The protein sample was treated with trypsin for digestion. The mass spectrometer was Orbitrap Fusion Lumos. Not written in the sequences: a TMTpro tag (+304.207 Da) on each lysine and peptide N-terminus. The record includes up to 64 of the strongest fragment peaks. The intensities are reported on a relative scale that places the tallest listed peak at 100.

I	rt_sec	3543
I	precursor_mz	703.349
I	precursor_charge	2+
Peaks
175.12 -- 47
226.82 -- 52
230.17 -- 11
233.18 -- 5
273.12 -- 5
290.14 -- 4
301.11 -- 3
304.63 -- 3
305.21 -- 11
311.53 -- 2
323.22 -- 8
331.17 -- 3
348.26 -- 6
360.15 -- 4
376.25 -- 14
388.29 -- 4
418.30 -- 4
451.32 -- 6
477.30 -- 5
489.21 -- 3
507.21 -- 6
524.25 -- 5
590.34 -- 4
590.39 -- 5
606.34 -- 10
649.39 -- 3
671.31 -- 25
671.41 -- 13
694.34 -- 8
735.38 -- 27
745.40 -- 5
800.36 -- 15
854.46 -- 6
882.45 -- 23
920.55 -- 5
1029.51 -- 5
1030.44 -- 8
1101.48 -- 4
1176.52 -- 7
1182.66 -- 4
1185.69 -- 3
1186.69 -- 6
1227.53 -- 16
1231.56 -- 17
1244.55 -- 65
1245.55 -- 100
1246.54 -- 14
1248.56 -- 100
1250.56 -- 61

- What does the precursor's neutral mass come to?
  Neutral mass: 1404.683 Da; formula: (m/z − 1.00728) × 2.

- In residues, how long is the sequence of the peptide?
  The peptide has 9 residues.

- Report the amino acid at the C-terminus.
  R, that is, arginine.

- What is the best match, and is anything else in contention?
  ATEEFFSDR 99%

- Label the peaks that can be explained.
  y1 at 175.12; y2 at 290.14; y4 at 524.25; y5 at 671.31; y6 at 800.36; y8 at 1030.44; b1 at 376.25; b2 at 477.30; b3 at 606.34; b4 at 735.38; b5 at 882.45; b6 at 1029.51; b8 at 1231.56; y2-NH3 at 273.12; y3-NH3 at 360.15; y4-NH3 at 507.21; a1 at 348.26; a5 at 854.46; parent-H2O++ at 694.34; intact tag at 305.21

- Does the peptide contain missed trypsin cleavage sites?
  No site was missed.

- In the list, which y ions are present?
  y1, y2, y4, y5, y6 and y8.

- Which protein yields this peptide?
  ABC-type multidrug transporter with fused ATPase and permease domains (Bd2543, Q6MK68), residues 567 to 575.

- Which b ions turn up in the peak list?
  b1, b2, b3, b4, b5, b6 and b8.